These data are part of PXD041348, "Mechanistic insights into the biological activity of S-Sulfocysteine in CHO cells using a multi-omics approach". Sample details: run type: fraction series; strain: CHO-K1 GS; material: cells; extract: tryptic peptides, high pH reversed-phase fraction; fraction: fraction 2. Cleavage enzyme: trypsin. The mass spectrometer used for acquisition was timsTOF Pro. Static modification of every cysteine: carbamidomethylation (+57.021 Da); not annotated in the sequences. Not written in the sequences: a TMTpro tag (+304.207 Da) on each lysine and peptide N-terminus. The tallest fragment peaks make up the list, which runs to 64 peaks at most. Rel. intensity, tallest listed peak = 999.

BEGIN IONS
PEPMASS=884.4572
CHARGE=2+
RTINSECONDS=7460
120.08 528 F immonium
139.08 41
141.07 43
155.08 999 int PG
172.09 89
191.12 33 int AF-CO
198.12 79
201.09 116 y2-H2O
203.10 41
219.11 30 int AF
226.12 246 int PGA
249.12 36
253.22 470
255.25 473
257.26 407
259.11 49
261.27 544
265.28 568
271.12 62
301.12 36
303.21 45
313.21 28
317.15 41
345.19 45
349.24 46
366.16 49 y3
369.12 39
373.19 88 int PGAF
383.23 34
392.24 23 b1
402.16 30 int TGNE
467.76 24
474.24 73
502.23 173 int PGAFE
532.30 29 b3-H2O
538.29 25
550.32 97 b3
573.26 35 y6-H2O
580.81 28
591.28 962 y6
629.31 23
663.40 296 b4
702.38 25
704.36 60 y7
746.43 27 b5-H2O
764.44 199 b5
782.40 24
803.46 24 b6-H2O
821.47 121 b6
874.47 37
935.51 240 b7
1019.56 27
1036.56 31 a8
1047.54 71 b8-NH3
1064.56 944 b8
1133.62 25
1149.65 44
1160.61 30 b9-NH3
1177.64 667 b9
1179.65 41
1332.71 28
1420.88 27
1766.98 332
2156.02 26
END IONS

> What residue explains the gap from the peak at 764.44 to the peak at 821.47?
Spacing 57.03 -> glycine (G), residue mass 57.02.

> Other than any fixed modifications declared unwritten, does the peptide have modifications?
No, nothing to report.

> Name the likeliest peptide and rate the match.
SGTITGNELPGAFEA
Reliability: 99%

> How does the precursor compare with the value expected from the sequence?
The theoretical value, m/z 884.4578, yields a relative error of -0.7 ppm.